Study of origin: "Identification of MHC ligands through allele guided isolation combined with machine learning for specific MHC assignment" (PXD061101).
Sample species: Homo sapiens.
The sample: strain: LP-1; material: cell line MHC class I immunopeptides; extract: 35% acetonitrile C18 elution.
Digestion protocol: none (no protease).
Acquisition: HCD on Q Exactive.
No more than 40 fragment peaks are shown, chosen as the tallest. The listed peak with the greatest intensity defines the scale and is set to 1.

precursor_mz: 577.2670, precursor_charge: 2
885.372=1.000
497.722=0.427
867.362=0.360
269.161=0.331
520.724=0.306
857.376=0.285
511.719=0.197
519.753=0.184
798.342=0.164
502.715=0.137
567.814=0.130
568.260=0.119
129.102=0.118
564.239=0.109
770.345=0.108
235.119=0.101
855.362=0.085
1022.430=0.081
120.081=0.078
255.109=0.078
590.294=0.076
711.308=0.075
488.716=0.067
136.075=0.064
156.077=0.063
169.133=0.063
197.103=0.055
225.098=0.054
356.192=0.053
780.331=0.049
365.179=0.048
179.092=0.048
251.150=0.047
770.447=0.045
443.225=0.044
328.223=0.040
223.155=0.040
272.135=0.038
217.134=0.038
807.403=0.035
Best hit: DRYEFSSHI
How sure: almost certain
Formula: C51H72N14O17
Calculated mass: 1152.5200 Da
Share of listed intensity explained: 70%
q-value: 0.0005
Neutral mass: 1152.519 Da
Fragment matches: {"immonium F": 120.081, "immonium Y": 136.075, "int. SH-CO": 197.103, "int. SH": 225.098, "y2-H2O": 251.150, "b2-NH3": 255.109, "y2": 269.161, "b2": 272.135, "y3": 356.192, "y4": 443.225, "b8-H2O(2+)": 502.715, "b8(2+)": 511.719, "y8(2+)": 519.753, "b4": 564.239, "parent-H2O(2+)": 568.260, "y5": 590.294, "b5": 711.308, "a6": 770.345, "b6-H2O": 780.331, "b6": 798.342, "a7": 857.376, "b7-H2O": 867.362, "b7": 885.372, "b8": 1022.430}